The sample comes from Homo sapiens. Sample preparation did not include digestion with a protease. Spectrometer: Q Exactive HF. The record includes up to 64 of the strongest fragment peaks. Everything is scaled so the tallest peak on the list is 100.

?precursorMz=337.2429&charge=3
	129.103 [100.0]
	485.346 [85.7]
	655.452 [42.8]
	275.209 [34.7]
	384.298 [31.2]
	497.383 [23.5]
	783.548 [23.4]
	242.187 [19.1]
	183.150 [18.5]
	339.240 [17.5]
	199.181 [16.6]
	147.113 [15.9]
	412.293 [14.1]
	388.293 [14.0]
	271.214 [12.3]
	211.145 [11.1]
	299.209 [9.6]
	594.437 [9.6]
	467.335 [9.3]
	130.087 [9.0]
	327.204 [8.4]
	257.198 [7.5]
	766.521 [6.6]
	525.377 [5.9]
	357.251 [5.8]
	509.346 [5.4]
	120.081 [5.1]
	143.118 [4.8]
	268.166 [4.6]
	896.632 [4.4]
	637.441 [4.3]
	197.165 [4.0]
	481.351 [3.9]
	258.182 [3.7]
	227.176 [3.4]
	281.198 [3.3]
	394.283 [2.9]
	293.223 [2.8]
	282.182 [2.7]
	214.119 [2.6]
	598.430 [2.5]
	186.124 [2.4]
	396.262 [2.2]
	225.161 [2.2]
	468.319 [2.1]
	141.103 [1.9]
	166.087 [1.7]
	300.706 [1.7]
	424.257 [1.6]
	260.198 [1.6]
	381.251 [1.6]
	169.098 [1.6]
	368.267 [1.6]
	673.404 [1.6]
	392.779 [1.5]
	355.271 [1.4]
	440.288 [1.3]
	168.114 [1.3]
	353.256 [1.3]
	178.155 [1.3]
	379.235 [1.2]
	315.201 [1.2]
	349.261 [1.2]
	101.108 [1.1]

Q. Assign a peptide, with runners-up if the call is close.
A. ILKGIPIKK
P(correct): 99%

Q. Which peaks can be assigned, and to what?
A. 147.11 [y1] | 275.21 [y2] | 388.29 [y3] | 485.35 [y4] | 598.43 [y5] | 655.45 [y6] | 783.55 [y7] | 896.63 [y8] | 227.18 [b2] | 355.27 [b3] | 412.29 [b4] | 525.38 [b5] | 129.10 [y1-H2O] | 130.09 [y1-NH3] | 257.20 [y2-H2O] | 258.18 [y2-NH3] | 467.34 [y4-H2O] | 468.32 [y4-NH3] | 766.52 [y7-NH3] | 394.28 [b4-H2O] | 199.18 [a2] | 384.30 [a4] | 497.38 [a5] | 183.15 [internal IP-CO] | 186.12 [internal KG] | 211.15 [internal IP] | 242.19 [internal LK] | 268.17 [internal GIP] | 299.21 [internal LKG] | 339.24 [internal PIK] | 381.25 [internal GIPI] | 396.26 [internal KGIP] | 101.11 [immonium K]

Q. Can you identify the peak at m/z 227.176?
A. m/z 227.176 represents b2, namely the first 2 residues (IL), charge 1+.

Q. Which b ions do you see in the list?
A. b2, b3, b4 and b5.

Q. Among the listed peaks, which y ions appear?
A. y1, y2, y3, y4, y5, y6, y7 and y8.